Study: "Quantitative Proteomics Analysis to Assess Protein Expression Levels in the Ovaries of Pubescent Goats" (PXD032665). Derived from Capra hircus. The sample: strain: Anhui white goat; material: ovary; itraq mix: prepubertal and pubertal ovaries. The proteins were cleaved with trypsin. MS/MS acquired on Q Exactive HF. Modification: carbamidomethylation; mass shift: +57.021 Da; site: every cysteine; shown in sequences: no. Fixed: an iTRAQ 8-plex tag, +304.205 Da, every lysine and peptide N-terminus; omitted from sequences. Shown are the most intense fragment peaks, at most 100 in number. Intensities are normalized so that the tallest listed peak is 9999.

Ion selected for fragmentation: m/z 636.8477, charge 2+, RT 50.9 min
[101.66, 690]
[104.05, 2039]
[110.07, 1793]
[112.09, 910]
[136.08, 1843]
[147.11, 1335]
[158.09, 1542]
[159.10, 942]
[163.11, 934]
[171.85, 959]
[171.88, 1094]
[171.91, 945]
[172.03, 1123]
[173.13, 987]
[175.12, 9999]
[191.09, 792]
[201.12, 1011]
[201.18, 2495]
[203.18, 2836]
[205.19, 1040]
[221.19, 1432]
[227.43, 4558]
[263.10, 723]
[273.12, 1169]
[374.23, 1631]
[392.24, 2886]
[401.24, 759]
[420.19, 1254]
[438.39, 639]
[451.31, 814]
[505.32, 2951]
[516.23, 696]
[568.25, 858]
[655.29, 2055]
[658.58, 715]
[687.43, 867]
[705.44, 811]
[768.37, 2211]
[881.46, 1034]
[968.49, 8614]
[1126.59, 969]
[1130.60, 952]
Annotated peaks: 104.05 is imm M, 112.09 is imm R-NH3, 158.09 is y1-NH3, 173.13 is int IS-CO, 175.12 is y1, 201.12 is int IS, 273.12 is y2-NH3, 392.24 is b1, 420.19 is y3-NH3, 505.32 is b2, 568.25 is y4, 655.29 is y5, 687.43 is b4-H2O, 705.44 is b4, 768.37 is y6, 881.46 is y7
ID: SIISMFDR
Chance of being right: 99%
Mods: only the fixed ones | Precursor mass error: -3.3 ppm | Cleavages seen: 5 of 7 | Neutral mass: 1271.681 Da